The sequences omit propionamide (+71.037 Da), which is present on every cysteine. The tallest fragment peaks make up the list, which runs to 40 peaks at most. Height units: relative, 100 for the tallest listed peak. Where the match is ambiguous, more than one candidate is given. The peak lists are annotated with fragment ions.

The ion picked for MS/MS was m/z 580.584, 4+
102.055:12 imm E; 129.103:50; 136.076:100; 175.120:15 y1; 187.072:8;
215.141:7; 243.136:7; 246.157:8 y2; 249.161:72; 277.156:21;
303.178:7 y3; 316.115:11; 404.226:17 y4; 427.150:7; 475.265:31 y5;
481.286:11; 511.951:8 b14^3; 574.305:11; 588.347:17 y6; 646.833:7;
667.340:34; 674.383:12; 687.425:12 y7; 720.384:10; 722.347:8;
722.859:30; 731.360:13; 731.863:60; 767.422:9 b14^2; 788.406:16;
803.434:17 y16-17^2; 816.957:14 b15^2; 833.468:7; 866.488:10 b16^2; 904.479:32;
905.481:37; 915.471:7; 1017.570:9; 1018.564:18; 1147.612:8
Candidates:
- IKTPEKELEISHGAVVLATGAR 90%
Elemental formula: C102H175N29O32
Calculated monoisotopic mass: 2318.2958 Da
Bonds covered: 8 of 21
From protein: NADPH-dependent glutamate synthase beta chain (SAMN02745219_00786, A0A1M6CWT1)
Measured neutral mass: 2318.307 Da
Order taken from the database: I1-A14

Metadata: This one is from Desulfofundulus sp. TPOSR. The sample: strain: TPOSR (DSM 110707); genome: GCF_011393055.1; material: cells; treatment: lactate (20 mM) as electron donor; time: mid-exponential phase. Digestion was done with trypsin. The measurements used Orbitrap Exploris 480 as the mass spectrometer and HCD for fragmentation.